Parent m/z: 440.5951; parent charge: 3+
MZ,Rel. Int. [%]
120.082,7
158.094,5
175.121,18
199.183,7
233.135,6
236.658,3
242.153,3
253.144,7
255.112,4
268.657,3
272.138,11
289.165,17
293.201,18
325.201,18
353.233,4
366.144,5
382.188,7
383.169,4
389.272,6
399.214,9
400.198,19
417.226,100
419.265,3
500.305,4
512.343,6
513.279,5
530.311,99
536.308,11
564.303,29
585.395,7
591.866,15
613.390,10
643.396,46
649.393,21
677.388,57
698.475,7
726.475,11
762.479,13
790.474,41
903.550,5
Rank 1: M[Oxidation]IRFILIQNR, 99%
Molecular formula: C59H102N18O14S; Theoretical neutral mass: 1318.7544 Da; Precursor mass error: +6.9 ppm; Explained intensity: 64%; From protein: AP-2 complex subunit sigma (AP2S1, P53680); Position in protein: 1-10; Measured neutral mass: 1318.763 Da; Residues the ladder does not order: M1-F4, I7-Q8
Ion assignments: 120.082: immonium F | 158.094: y1-NH3 | 175.121: y1 | 233.135: a2 | 242.153: internal IQ | 272.138: y2-NH3 | 289.165: y2 | 353.233: b3-CH4SO | 399.214: y3-H2O | 419.265: parent-CH4SO+++ | 500.305: b4-CH4SO | 513.279: y4-NH3 | 530.311: y4 | 536.308: a4 | 564.303: b4 | 613.390: b5-CH4SO | 643.396: y5 | 649.393: a5 | 677.388: b5 | 726.475: b6-CH4SO | 762.479: a6 | 790.474: b6

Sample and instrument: This sample is of Homo sapiens origin. Digestion: trypsin. Fragmentation used: HCD.